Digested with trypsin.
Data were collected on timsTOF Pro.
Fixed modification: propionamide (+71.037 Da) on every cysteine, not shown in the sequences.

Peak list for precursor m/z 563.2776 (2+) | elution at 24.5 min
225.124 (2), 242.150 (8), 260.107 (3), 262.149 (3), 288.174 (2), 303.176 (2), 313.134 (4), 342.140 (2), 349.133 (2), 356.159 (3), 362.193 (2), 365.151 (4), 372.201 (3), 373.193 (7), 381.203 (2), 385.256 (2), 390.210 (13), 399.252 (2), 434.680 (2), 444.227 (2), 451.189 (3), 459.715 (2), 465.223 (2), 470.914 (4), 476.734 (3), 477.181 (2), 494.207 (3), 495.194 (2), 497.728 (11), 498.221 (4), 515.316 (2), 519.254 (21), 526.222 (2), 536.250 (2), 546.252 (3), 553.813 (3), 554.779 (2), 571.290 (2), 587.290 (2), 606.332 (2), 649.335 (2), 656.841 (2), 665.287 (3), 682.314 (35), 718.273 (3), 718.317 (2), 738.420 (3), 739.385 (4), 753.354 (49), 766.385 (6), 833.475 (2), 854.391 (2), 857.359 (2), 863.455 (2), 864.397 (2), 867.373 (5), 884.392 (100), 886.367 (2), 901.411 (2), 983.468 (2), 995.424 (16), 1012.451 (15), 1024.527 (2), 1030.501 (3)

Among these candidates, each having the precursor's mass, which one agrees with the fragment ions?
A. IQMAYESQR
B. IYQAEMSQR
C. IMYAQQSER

The peptide is IQMAYESQR (A). The b and y ions that match come to 10 for A, 3 for B and 2 for C.

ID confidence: 99%
Peak annotations: {"b2-NH3": 225.124, "b2": 242.150, "int(QM)": 260.107, "y2": 303.176, "b3-NH3": 356.159, "y3-H2O": 372.201, "b3": 373.193, "y3": 390.210, "b4": 444.227, "int(QMAY)": 494.207, "y8-H2O 2+": 497.728, "y8-NH3 2+": 498.221, "y4": 519.254, "y5-NH3": 665.287, "y5": 682.314, "b6-H2O": 718.317, "y6": 753.354, "y7-NH3": 867.373, "y7": 884.392, "y8-NH3": 995.424, "y8": 1012.451}